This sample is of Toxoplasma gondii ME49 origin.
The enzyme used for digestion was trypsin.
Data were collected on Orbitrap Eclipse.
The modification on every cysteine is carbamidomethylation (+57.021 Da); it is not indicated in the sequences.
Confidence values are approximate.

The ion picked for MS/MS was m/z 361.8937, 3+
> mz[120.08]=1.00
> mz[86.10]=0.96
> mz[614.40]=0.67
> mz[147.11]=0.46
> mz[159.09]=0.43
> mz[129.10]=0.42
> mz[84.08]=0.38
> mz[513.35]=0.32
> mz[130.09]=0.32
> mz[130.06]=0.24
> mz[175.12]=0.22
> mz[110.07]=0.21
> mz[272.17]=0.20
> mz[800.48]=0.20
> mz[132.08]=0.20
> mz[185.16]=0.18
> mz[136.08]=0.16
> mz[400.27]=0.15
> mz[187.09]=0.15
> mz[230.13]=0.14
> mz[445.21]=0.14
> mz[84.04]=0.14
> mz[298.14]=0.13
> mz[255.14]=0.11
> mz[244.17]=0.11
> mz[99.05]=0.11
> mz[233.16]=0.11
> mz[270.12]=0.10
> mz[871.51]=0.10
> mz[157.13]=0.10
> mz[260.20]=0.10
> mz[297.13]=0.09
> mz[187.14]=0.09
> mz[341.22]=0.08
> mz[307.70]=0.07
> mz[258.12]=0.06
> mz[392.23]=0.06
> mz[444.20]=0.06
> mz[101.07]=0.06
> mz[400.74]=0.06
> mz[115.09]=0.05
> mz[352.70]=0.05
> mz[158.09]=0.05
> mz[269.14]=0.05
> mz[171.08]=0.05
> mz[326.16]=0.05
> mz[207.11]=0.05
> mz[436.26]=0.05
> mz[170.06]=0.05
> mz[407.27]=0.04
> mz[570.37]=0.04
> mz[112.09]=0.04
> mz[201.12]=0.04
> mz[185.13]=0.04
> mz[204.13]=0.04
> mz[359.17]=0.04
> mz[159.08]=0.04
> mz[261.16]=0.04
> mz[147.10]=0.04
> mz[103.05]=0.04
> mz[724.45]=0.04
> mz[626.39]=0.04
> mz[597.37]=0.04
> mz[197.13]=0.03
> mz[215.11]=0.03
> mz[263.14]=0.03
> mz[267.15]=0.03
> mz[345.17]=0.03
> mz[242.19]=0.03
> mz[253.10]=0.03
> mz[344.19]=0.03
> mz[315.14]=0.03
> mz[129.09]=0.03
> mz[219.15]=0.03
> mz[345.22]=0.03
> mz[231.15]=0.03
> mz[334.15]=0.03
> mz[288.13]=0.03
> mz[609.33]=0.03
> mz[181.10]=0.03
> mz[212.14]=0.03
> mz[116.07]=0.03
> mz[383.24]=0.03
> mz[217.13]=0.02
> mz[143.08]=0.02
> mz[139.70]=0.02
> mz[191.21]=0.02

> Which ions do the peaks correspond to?
Imm-L/I (86.10) | y5 (614.40) | Imm-W (159.09) | Imm-K-NH3 (84.08) | y4 (513.35) | y1 (175.12) | y2 (272.17) | y6 (800.48) | a2 (185.16) | y3 (400.27) | y2-NH3 (255.14) | y7 (871.51) | y5²⁺ (307.70) | y6-NH3²⁺ (392.23) | y6²⁺ (400.74) | y1-NH3 (158.09) | y7²⁺ (436.26) | Imm-R-NH3 (112.09) | internal AWT (359.17) | y5-NH3 (597.37) | y3-NH3 (383.24)

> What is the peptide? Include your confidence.
VLAWTLKPR
Confidence in the match: 0.99

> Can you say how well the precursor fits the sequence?
Using the theoretical m/z of 361.8940, one obtains an error of -0.7 ppm.

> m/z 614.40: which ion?
The signal at m/z 614.40 is annotated y5: the last 5 residues (TLKPR), charge 1+.

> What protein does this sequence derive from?
CPSF A subunit region protein (TGME49_267710, S8EVR5), residues 871 to 879.

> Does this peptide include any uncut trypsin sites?
There are none.